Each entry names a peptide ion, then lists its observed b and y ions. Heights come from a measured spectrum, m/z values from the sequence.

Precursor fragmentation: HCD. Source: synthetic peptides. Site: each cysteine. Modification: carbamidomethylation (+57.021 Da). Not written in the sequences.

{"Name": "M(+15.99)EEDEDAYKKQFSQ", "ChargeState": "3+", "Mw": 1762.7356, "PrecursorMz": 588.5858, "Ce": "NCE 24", "mzs": [147.076, 234.108, 277.085, 381.177, 383.216, 406.128, 464.748, 500.267, 509.235, 521.155, 557.780, 622.301, 637.330, 650.197, 679.815, 692.290, 744.336, 765.224, 765.425, 765.824, 808.857, 836.261, 928.489, 999.325, 999.526, 1114.553], "intensities": [1.000, 0.469, 0.796, 0.092, 0.128, 0.206, 0.149, 0.698, 0.062, 0.087, 0.283, 0.154, 0.109, 0.026, 0.427, 0.016, 0.804, 0.068, 0.071, 0.020, 0.323, 0.029, 0.035, 0.016, 0.015, 0.009], "ann": ["y1", "y2", "b2", "y3", "y6^2", "b3", "y7^2", "y8^2", "y4", "b4", "y9^2", "y10^2", "y5", "b5", "y11^2", "b11^2", "y12^2", "b6", "y6", "b12^2", "y13^2", "b7", "y7", "b8", "y8", "y9"]}

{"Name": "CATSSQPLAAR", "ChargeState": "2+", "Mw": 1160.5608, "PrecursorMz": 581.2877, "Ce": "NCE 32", "mzs": [175.119, 232.075, 246.156, 264.169, 317.193, 333.123, 430.277, 527.330, 655.389, 742.421, 829.453, 930.500, 1001.537], "intensities": [0.148, 0.560, 0.104, 0.025, 0.103, 0.336, 0.039, 0.982, 0.218, 0.428, 0.608, 1.000, 0.139], "ann": ["y1", "b2", "y2", "y5^2", "y3", "b3", "y4", "y5", "y6", "y7", "y8", "y9", "y10"]}

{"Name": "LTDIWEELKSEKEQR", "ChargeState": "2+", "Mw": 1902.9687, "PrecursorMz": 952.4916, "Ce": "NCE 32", "mzs": [175.119, 215.139, 303.178, 330.166, 432.220, 443.250, 509.288, 560.315, 564.800, 573.809, 629.329, 638.331, 689.358, 731.370, 758.372, 776.390, 787.912, 845.426, 887.415, 895.950, 904.485, 1000.499, 1017.569, 1128.594, 1146.611, 1215.626, 1275.654, 1344.668, 1461.733, 1472.763, 1601.806, 1689.844], "intensities": [0.173, 0.113, 0.493, 1.000, 0.155, 0.251, 0.037, 0.296, 0.045, 0.059, 0.188, 0.110, 0.168, 0.477, 0.177, 0.817, 0.349, 0.224, 0.192, 0.162, 0.605, 0.068, 0.427, 0.059, 0.506, 0.035, 0.579, 0.018, 0.520, 0.021, 0.029, 0.040], "ann": ["y1", "b2", "y2", "b3", "y3", "b4", "y8^2", "y4", "b9^2", "y9^2", "b5", "y10^2", "y5", "y11^2", "b6", "y6", "y12^2", "y13^2", "b7", "y14^2", "y7", "b8", "y8", "b9", "y9", "b10", "y10", "b11", "y11", "b12", "b13", "y13"]}

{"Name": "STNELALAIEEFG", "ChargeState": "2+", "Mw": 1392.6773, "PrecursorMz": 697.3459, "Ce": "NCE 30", "mzs": [189.087, 223.108, 303.130, 352.150, 432.173, 481.193, 545.257, 594.277, 616.294, 665.314, 729.378, 800.415, 913.499, 1042.542], "intensities": [0.033, 1.000, 0.053, 0.110, 0.251, 0.133, 0.158, 0.079, 0.309, 0.071, 0.205, 0.424, 0.124, 0.069], "ann": ["b2", "y2", "b3", "y3", "b4", "y4", "b5", "y5", "b6", "y6", "b7", "b8", "b9", "b10"]}